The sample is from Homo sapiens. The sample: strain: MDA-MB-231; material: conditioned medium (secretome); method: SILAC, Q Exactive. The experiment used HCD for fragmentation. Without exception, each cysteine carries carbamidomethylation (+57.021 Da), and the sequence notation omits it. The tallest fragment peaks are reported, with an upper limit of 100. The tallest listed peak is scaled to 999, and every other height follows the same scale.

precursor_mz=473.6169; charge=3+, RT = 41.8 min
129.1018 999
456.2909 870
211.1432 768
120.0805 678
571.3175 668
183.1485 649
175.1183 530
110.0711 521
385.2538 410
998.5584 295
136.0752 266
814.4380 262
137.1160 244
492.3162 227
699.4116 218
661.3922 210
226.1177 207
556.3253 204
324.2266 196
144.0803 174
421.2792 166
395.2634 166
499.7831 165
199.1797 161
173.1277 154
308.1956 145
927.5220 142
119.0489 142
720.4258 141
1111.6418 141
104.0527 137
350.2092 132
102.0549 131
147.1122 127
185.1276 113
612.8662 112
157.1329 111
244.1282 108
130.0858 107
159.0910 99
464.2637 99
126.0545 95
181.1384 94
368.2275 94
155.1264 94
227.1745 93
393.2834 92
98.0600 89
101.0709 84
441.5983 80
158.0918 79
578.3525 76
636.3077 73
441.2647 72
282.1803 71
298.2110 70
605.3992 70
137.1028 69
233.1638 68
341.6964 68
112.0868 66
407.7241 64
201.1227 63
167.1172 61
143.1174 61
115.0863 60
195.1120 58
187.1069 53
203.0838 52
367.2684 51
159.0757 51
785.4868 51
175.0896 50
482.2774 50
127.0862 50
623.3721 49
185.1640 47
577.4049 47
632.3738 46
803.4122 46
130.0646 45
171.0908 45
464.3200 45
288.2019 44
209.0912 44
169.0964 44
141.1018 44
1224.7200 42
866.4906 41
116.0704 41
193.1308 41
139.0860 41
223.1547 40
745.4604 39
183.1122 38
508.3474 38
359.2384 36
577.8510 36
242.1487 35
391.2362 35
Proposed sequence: PPLIALDKDAPLR (almost certain)
Molecular formula: C65H111N17O18; Calculated mass: 1417.8293 Da; Backbone bonds with an ion: 12 of 12
Peak labels: y4+ at 456.29, y5+ at 571.32, y1+ at 175.12, y3+ at 385.25, y9+ at 998.56, y7+ at 814.44, b5+ at 492.32, y6+ at 699.41, y12++ at 661.39, y10++ at 556.33, PLI internal at 324.23, b4+ at 421.28, PLIA internal at 395.26, y9++ at 499.78, b3+ at 308.20, y8+ at 927.52, b7+ at 720.43, y10+ at 1111.64, y6++ at 350.21, y11++ at 612.87, y8++ at 464.26, y3-NH3+ at 368.23, a4+ at 393.28, y12+++ isotope at 441.60, y1-NH3+ at 158.09, y12+++ at 441.26, APL internal at 282.18, LIA internal at 298.21, b6+ at 605.40, y6-NH3++ at 341.70, Imm-R-NH3 at 112.09, y7++ at 407.72, a2+ at 167.12, b2+ at 195.11, b9++ at 482.28, PLIALD internal at 623.37, a6+ at 577.40, a5+ at 464.32, y2+ at 288.20, y11+ at 1224.72, y3++ at 193.13, PLIAL internal at 508.35